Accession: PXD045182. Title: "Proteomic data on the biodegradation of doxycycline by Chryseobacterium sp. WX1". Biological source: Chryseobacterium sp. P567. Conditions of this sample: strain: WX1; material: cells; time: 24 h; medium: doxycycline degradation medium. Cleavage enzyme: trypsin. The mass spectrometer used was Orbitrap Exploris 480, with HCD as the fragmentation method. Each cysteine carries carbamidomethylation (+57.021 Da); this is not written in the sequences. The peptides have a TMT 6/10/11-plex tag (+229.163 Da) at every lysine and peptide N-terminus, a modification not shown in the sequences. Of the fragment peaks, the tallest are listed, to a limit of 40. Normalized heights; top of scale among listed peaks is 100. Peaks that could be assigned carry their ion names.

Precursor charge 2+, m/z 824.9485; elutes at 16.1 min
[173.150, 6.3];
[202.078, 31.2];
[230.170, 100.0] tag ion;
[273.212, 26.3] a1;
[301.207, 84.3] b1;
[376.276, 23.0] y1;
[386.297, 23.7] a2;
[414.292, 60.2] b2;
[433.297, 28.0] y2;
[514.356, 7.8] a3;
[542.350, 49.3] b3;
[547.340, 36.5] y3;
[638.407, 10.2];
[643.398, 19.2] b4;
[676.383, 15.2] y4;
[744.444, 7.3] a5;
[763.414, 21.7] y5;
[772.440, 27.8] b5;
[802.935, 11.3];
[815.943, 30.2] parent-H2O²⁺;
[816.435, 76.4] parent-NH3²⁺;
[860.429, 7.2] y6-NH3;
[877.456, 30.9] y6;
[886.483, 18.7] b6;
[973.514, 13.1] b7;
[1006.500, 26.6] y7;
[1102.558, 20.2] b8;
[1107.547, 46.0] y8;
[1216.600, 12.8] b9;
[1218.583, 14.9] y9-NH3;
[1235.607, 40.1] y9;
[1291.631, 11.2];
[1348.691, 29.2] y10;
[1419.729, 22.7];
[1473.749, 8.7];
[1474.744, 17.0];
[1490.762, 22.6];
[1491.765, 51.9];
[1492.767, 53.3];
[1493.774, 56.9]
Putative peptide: AIQTENSENGK
Probability: 99%
Elemental formula: C63[13C]8H119N17[15N]2O25; Calculated monoisotopic mass: 1647.8834 Da; Precursor error: -0.6 ppm; Intensity explained: 75%; Cleavages seen: 10 of 10; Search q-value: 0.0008